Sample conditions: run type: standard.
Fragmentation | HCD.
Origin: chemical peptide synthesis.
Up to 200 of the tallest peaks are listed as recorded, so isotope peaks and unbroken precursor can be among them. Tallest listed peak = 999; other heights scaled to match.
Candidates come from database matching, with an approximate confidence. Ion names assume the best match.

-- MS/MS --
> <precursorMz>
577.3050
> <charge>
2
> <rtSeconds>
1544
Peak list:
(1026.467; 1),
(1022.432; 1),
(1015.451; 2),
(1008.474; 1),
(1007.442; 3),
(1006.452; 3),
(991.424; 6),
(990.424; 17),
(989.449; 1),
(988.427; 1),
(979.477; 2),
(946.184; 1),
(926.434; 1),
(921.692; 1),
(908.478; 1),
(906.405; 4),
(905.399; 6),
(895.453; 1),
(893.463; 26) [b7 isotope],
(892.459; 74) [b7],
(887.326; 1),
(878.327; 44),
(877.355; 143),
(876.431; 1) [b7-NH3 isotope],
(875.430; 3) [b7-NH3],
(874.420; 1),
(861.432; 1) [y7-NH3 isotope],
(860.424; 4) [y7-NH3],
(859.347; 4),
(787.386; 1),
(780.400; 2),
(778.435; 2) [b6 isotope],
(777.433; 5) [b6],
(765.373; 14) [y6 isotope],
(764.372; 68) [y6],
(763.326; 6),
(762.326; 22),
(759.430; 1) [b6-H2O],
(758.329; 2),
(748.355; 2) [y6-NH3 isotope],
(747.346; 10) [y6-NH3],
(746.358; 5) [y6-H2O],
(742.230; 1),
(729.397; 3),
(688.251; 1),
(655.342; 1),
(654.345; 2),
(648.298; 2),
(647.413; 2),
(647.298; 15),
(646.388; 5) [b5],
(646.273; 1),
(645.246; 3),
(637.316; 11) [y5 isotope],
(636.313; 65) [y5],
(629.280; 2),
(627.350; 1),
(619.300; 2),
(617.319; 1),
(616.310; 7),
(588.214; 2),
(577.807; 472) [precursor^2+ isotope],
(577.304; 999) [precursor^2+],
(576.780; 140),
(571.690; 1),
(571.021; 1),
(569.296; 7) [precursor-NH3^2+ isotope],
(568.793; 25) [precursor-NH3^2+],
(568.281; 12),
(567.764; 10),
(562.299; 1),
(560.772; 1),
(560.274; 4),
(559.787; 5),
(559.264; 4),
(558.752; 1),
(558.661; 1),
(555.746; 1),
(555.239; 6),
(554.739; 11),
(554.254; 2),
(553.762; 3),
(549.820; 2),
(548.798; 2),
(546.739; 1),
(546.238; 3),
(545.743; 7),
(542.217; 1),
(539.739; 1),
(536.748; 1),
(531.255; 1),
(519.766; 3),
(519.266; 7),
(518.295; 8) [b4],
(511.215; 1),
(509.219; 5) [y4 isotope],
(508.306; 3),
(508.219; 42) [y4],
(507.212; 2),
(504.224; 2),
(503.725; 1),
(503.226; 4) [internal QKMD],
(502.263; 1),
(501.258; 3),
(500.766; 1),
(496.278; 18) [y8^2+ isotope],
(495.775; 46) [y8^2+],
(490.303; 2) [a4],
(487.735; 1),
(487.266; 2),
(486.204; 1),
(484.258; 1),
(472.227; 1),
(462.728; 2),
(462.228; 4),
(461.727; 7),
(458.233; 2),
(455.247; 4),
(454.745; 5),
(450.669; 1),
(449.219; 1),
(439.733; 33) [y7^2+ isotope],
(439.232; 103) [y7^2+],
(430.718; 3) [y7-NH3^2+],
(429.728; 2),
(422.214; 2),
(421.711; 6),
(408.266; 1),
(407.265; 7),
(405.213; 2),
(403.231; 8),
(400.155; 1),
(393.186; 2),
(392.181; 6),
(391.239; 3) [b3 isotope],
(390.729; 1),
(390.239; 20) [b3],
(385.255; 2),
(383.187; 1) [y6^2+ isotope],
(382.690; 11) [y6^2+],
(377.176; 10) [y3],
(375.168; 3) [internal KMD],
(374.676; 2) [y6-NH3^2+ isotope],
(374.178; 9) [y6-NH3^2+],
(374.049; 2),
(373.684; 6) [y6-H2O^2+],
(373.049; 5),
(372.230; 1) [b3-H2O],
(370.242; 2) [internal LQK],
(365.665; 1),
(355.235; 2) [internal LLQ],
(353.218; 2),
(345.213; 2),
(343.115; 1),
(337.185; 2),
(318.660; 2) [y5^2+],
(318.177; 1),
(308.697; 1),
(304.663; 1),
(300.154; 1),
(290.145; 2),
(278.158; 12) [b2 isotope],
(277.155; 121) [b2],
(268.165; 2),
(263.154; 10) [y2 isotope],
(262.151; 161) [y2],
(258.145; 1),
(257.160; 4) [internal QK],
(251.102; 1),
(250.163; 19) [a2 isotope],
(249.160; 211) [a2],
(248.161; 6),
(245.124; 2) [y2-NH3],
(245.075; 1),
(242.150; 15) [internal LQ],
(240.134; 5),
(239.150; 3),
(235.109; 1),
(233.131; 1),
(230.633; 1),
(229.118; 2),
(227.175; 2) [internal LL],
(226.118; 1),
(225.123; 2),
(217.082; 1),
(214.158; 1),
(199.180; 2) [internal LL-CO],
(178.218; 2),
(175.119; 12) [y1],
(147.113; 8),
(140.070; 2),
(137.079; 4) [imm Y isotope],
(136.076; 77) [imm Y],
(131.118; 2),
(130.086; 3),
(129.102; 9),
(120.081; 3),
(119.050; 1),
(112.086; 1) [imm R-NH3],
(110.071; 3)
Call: YLLQKMDSR, confident
Modifications: none
Monoisotopic mass: 1152.5961 Da
Mass error: -0.6 ppm
Matched intensity: 79%
Cleavages seen: 8 of 8
Precursor neutral mass: 1152.595 Da